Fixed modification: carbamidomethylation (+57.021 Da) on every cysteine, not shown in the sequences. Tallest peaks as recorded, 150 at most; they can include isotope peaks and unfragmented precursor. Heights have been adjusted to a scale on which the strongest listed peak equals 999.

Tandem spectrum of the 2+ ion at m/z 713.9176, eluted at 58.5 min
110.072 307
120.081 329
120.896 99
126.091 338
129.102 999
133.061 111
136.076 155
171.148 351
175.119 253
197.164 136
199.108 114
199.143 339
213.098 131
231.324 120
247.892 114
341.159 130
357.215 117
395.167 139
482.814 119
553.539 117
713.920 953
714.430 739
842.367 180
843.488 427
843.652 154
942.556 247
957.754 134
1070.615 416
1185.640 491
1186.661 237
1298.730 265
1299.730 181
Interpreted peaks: 175.119 -> y1+; 843.488 -> y6+; 942.556 -> y7+; 1070.615 -> y8+; 1185.640 -> y9+; 1298.730 -> y10+; 357.215 -> b3+; 1299.730 -> y10+ isotope
Possible peptides:
1. KLDQVEK[Propionyl]ELLR - 85%
Mods: propionylation on K7; Chemical formula: C63H111N17O20; Theoretical neutral mass: 1425.8191 Da; Error: +1.1 ppm; Matched intensity: 27%; Bond coverage: 6 of 10; From protein: ATP synthase peripheral stalk subunit OSCP, mitochondrial (Atp5po, Q9DB20); Species: Mus musculus; Residues whose order the peaks leave open: E6-L10

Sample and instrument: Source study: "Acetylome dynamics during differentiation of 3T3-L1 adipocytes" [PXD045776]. Sample species: Mus musculus. Recorded for this sample: strain: 3T3-L1; material: differentiating adipocyte cells; extract: acetyl-lysine peptide immunoaffinity enrichment. Protease for the digest: trypsin. Spectra from Q Exactive HF.